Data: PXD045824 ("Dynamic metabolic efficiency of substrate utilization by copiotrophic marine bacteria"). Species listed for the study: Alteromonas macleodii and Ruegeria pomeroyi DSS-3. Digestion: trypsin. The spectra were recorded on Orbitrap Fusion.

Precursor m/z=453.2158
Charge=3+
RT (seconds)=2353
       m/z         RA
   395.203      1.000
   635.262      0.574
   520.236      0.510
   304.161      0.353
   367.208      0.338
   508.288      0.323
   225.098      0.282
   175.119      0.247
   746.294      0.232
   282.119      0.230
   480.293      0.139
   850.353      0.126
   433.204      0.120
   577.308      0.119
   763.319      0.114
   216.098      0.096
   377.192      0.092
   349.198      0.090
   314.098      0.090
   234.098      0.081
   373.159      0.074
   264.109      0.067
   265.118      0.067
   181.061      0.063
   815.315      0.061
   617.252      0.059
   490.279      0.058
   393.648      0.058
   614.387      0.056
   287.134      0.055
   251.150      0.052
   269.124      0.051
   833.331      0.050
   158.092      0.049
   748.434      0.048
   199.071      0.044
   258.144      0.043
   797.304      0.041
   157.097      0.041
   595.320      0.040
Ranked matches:
#1 HSGLISQDSEER - very strong
Modifications: none
Molecular formula: C54H88N18O23
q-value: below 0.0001
Protein: 2-oxoglutarate dehydrogenase E1 component (sucA, Q5LXC7)
Residues: 665-676
Organism: Ruegeria pomeroyi
Observed mass: 1356.626 Da
Ions assigned: 175.119 (y1), 304.161 (y2), 433.204 (y3), 520.236 (y4), 635.262 (y5), 763.319 (y6), 850.353 (y7), 225.098 (b2), 282.119 (b3), 395.203 (b4), 508.288 (b5), 595.320 (b6), 158.092 (y1-NH3), 287.134 (y2-NH3), 617.252 (y5-H2O), 746.294 (y6-NH3), 373.159 (y6-H2O 2+), 833.331 (y7-NH3), 264.109 (b3-H2O), 377.192 (b4-H2O), 490.279 (b5-H2O), 577.308 (b6-H2O), 367.208 (a4), 480.293 (a5), 216.098 (int(SQ)), 258.144 (int(SGL))